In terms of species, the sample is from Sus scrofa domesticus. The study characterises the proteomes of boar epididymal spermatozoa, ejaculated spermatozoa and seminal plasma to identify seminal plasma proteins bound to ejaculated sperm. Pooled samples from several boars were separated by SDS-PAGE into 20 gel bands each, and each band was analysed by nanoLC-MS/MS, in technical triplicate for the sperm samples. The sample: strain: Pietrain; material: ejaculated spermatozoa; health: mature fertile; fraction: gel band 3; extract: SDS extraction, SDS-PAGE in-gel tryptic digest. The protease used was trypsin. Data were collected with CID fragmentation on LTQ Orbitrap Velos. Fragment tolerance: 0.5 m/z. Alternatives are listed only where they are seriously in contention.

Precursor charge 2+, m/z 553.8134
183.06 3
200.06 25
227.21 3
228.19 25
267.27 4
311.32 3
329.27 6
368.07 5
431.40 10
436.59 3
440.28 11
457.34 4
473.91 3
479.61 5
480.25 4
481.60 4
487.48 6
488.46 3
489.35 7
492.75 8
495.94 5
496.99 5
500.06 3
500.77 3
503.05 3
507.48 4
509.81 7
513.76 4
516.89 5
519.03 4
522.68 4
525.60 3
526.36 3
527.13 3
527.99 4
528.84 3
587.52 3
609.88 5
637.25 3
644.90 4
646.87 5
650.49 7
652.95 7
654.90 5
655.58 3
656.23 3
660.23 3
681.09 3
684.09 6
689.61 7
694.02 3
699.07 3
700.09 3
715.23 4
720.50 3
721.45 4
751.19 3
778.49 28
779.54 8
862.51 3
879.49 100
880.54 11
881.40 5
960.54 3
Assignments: 487.48 y4; 650.49 y5; 721.45 y6; 778.49 y7; 879.49 y8; 228.19 b2; 329.27 b3; 457.34 b5; 960.54 b9; 862.51 y8-NH3; 431.40 y8-H2O++; 311.32 b3-H2O; 200.06 a2; 440.28 b5-NH3 or y8++; 779.54 y7 M+1; 880.54 y8 M+1
Call: NITGAYQVIK
Estimated confidence: 99%
Modified residues: none
Molecular formula: C50H83N13O15
Explained intensity: 56%
Cleavages seen: 6 of 9
Measured neutral mass: 1105.612 Da
Order not shown by the fragments: N1-I2, Q7-I9